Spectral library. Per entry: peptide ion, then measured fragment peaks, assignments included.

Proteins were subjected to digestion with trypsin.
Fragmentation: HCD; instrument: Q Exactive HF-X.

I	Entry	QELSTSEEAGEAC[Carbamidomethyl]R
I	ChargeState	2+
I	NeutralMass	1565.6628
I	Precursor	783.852
mass/charge RA          ion
===================================
774.844     100         parent-H2O++
1008.419    46          y9
1196.501    44          y11
258.112     39          b2
663.297     33          y6
1109.467    33          y10
592.259     30          y5
1309.584    29          y12
534.047     27
792.340     26          y7
921.385     24          y8
371.196     24          b3
454.079     24
354.170     21          b3-NH3
436.068     19
240.101     16          b2-H2O
230.117     16          a2
406.193     16          y3
568.058     14
587.349     12
630.067     12
353.186     11          b3-H2O
250.097     10
441.203     10          b4-NH3
241.085     9           b2-NH3
601.100     9
765.836     9
524.240     8
774.350     8
175.121     8           y1
423.193     8
1311.570    8
101.072     7           a1
129.104     7
797.425     6
335.153     6           y2
213.091     6
757.338     6
1160.484    6
326.174     5
171.079     5           internal ST-H2O
611.273     5
535.238     5           y4
648.077     5
440.220     5           b4-H2O
212.106     5
541.266     4           b5-H2O
201.126     4           internal LS
300.922     4
720.341     4
458.228     4           b4
756.823     4
217.482     4
506.227     4
173.131     3           internal LS-CO
417.395     3
990.415     3           y9-H2O
257.164     3
577.797     3
546.230     3           y10-H2O++
719.855     3
1178.477    3
486.274     3
413.208     3
259.093     3
120.046     3
195.079     3
189.090     3           internal ST
112.044     3
516.034     3
300.964     3
1030.572    3
258.143     2
288.206     2
443.267     2
775.013     2
542.258     2           b5-NH3
136.063     2
342.134     2
777.370     2
1025.473    2
343.200     2           a3
183.115     2           internal LS-H2O
868.416     2
886.389     2           b8-H2O
957.428     2           b9-H2O
752.837     2
129.068     2           internal AG
1091.456    2           y10-H2O
1291.572    2           y12-H2O
422.208     2
348.075     2
212.143     2
395.199     2
504.717     2           y9++
1438.577    2
215.142     2
454.146     2
914.429     2
143.084     2
//
How sure: 0.99

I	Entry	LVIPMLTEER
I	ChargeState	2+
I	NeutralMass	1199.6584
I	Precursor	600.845
mass/charge RA          ion
===================================
875.439     100         y7
213.162     73          b2
438.224     44          y7++
185.167     41          a2
530.311     18
647.344     17          y5
988.527     15          y8
417.226     15
778.386     12          y6
136.078     12
346.188     10
895.472     10
201.108     9           internal PM-CO
171.115     9
643.396     9
229.103     9           internal PM
175.121     8           y1
744.445     8
534.258     8           y4
917.490     8
304.165     7           y2
628.309     7
824.436     7
494.767     6           y8++
459.248     6
169.136     5
978.549     5
349.188     5
363.186     5
197.131     4           internal LT-H2O
907.513     4
326.248     4           b3
1141.583    4
342.188     3           internal IPM
211.146     3           internal IP
153.104     3
796.440     3
143.120     3
187.147     3           internal LT-CO
721.367     3
183.151     3           internal IP-CO
203.124     3
215.143     3           internal LT
120.083     3
300.928     3
858.423     3
867.474     2
398.722     2
281.226     2
318.149     2
448.241     2
390.249     2
1058.527    2
199.183     2
571.288     2
360.196     2
1159.574    2
389.245     2
247.111     2
130.067     2
454.280     2
558.299     2
284.145     2
400.201     2
147.115     2
1030.559    2
207.116     2
345.174     2
129.104     2
820.428     2
227.179     2
1087.603    2           y9
231.119     2
433.211     2           y3
104.054     2           immonium M
580.300     1
395.236     1
960.544     1
412.720     1
529.773     1
757.412     1
429.220     1           y7-H2O++
216.752     1
875.280     1
513.282     1
889.500     1
110.073     1
438.153     1
284.202     1
235.110     1
329.160     1
268.169     1
239.179     1
242.153     1
185.131     1
//
How sure: 0.99

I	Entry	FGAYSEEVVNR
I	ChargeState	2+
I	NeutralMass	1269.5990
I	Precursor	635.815
mass/charge RA          ion
===================================
832.427     100         y7
205.100     94          b2
120.083     68          immonium F
276.137     63          b3
136.078     49          immonium Y
995.490     47          y8
173.131     43
745.394     33          y6
129.104     30
616.350     27          y5
110.073     27
1123.554    24          y10
147.115     24
175.121     23          y1
201.126     22
360.171     20
487.306     19          y4
1069.519    18
388.235     17          y3
1066.531    17          y9
207.115     17          internal AY-CO
177.105     16          a2
411.208     16
234.126     15
618.303     13
315.207     13
413.199     13
385.205     13
617.308     13
289.165     12          y2
240.137     11
619.321     11
218.153     10
391.164     10
896.433     10
1015.508    9
627.825     9
471.197     9
470.220     9
246.185     9
130.088     8
391.247     8
262.122     8
520.288     8
231.117     8
626.815     8           parent-H2O++
418.170     8
320.206     8
593.337     7
104.055     7
245.079     7
814.418     7           y7-H2O
627.325     7
400.160     7
998.481     7
551.305     7
316.119     6
258.148     6
292.133     6           internal GAY
235.111     6           internal AY
319.204     6
300.933     6
438.219     6
248.164     6
749.354     6
390.243     6
101.072     5
251.105     5           internal YS
156.079     5
173.094     5
600.765     5
363.172     5
409.223     5
244.095     5
431.211     5
997.484     5
815.404     5           y7-NH3
346.129     5           internal SEE
260.200     5
1009.501    4
147.078     4
399.157     4
489.227     4
977.472     4
733.369     4
246.091     4
702.461     4
394.182     4
102.056     4           immonium E
217.084     4           internal SE
883.435     4
396.172     4
748.353     3
284.127     3
209.106     3
417.168     3
526.251     3
158.094     3           y1-NH3
300.123     3
141.104     3
//
How sure: 0.99